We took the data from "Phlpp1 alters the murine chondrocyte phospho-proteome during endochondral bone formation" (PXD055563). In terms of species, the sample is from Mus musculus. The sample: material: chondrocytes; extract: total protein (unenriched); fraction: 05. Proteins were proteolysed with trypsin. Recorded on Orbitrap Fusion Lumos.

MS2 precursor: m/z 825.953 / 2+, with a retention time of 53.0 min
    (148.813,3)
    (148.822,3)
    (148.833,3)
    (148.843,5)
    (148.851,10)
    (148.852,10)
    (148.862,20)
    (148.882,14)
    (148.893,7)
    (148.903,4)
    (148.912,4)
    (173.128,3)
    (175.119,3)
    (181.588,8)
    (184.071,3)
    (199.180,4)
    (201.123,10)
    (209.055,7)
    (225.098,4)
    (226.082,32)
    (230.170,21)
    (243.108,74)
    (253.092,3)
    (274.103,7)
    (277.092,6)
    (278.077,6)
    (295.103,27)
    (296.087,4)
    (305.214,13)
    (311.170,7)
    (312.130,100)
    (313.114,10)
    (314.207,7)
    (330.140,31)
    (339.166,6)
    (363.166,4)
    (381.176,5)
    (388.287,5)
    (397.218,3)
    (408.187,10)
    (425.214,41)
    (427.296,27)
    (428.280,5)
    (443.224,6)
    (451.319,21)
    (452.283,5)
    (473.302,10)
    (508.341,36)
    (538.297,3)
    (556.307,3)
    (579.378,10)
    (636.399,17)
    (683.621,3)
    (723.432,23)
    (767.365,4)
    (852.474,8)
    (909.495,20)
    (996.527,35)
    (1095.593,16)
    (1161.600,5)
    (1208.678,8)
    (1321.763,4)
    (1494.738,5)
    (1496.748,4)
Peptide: NQSIIVSGESGAGK(tmtpro) [0.99]
PTMs: a TMTpro tag on K14; Monoisotopic mass: 1649.8909 Da; Matched intensity: 65%; Bond coverage: 12 of 13; Precursor neutral mass: 1649.891 Da
Labelled peaks: 451.319 y1 | 508.341 y2 | 579.378 y3 | 636.399 y4 | 723.432 y5 | 852.474 y6 | 909.495 y7 | 996.527 y8 | 1095.593 y9 | 1208.678 y10 | 1321.763 y11 | 243.108 b2 | 330.140 b3 | 443.224 b4 | 556.307 b5 | 225.098 b2-H2O | 226.082 b2-NH3 | 312.130 b3-H2O | 313.114 b3-NH3 | 425.214 b4-H2O | 538.297 b5-H2O | 173.128 int SI-CO | 201.123 int SI | 274.103 int SGE | 314.207 int SII | 305.214 tag ion